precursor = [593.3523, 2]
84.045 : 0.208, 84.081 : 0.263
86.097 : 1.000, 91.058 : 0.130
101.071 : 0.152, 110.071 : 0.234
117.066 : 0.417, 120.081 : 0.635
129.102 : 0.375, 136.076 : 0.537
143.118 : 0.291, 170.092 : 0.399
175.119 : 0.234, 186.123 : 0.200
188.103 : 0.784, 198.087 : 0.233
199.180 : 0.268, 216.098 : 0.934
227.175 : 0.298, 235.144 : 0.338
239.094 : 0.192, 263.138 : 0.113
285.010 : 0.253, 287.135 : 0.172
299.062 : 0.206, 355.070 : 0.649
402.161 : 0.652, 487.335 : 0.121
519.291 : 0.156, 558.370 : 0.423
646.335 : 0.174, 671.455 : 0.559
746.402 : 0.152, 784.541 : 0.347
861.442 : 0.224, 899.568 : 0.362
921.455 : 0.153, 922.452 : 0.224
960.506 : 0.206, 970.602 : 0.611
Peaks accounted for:
84.08 → Imm-K-17
86.10 → Imm-L/I
117.07 → a1
129.10 → y1-18
188.10 → a2
198.09 → b2-18
199.18 → int. II-28
216.10 → b2
227.18 → int. II
287.14 → b3
402.16 → b4
487.34 → y4
558.37 → y5
671.46 → y6
784.54 → y7
899.57 → y8
970.60 → y9
Top candidate: (cam)-SAADIIALARK (medium)
Precursor neutral mass: 1184.690 Da

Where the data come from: Organism of origin: Mus musculus. Conditions of this sample: strain: C57BL/6; material: forebrain; time: postnatal day 0; genotype: Mettl14 conditional knockout (Nestin-Cre); treatment: Ythdf2 antibody pull-down; extract: co-immunoprecipitation, in-gel digest. The digestion used trypsin. Setup: Q Exactive Plus, HCD.